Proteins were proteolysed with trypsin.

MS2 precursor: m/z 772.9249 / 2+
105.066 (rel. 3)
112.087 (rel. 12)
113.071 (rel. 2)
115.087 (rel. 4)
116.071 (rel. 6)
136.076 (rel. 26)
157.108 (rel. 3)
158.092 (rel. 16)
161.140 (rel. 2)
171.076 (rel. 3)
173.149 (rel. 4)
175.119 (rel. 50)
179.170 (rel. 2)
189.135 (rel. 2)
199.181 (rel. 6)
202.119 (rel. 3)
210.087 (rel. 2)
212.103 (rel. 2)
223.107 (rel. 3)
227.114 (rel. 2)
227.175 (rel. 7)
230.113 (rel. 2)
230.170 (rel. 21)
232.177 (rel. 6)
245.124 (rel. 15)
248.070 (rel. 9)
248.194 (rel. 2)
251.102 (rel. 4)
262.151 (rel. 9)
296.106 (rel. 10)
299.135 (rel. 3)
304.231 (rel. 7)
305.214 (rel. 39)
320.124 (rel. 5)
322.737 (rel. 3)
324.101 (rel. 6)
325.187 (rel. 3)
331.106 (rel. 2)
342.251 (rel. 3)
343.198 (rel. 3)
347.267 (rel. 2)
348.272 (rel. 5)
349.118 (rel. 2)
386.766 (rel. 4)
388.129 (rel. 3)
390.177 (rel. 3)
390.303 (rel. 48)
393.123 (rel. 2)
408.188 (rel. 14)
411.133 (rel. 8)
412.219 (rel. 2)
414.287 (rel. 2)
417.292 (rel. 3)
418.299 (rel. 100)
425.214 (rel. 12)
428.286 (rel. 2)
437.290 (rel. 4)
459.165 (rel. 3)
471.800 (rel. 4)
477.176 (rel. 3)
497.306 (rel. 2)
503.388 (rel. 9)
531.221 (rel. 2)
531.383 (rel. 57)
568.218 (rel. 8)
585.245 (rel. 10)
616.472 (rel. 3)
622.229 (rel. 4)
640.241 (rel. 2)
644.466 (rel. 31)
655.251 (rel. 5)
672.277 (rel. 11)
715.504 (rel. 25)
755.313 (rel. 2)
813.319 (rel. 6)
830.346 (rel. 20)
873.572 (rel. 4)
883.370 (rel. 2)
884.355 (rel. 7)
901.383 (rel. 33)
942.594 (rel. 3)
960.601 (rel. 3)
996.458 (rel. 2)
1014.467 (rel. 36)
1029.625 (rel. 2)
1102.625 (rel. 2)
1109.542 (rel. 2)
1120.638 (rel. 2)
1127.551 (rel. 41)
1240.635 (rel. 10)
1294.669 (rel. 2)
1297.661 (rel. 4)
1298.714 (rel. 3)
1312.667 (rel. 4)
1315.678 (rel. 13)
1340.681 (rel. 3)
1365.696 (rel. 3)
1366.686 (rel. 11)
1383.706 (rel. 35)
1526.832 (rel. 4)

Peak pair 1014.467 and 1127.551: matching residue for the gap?
It works out to 113.084, which fits leucine or isoleucine (L/I) (residue mass 113.084).

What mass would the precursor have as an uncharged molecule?
Neutral mass: 1543.835 Da; formula: (m/z − 1.00728) × 2.

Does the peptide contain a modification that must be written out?
Yes. Modification list: a TMTpro tag on the N-terminus and carbamidomethylation on C8.

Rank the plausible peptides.
[TMTpro]-LIIAGTSC[Carbamidomethyl]YSR
Assignment confidence: 99%

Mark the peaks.
112.09 → imm. R-NH3
136.08 → imm. Y
157.11 → y(1)-H2O
158.09 → y(1)-NH3
175.12 → y(1)
199.18 → II-CO internal
212.10 → AGT-H2O internal
223.11 → YS-CO internal
227.18 → II internal
230.11 → AGT internal
245.12 → y(2)-NH3
248.07 → SC[Carbamidomethyl] internal
251.10 → YS internal
262.15 → y(2)
296.11 → C[Carbamidomethyl]Y-CO internal
305.21 → tag ion
324.10 → C[Carbamidomethyl]Y internal
331.11 → TSC[Carbamidomethyl]-H2O internal
343.20 → IAGT internal
349.12 → TSC[Carbamidomethyl] internal
390.30 → a(1)
393.12 → SC[Carbamidomethyl]Y-H2O internal
408.19 → y(3)-NH3
411.13 → SC[Carbamidomethyl]Y internal
418.30 → b(1)
425.21 → y(3)
503.39 → a(2)
531.38 → b(2)
568.22 → y(4)-NH3
585.25 → y(4)
616.47 → a(3)
644.47 → b(3)
655.25 → y(5)-NH3
672.28 → y(5)
715.50 → b(4)
755.31 → y(6)-H2O
813.32 → y(7)-NH3
830.35 → y(7)
873.57 → b(6)
883.37 → y(8)-H2O
884.36 → y(8)-NH3
901.38 → y(8)
942.59 → b(7)-H2O
960.60 → b(7)
996.46 → y(9)-H2O
1014.47 → y(9)
1102.63 → b(8)-H2O
1109.54 → y(10)-H2O
1120.64 → b(8)
1127.55 → y(10)

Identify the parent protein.
Serine hydroxymethyltransferase, cytosolic (SHMT1, P34896), residues 197 to 207.

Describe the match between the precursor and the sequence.
The theoretical m/z is 772.9249, which gives an error of 0.0 ppm.

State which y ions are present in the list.
y1, y2, y3, y4, y5, y7, y8, y9 and y10.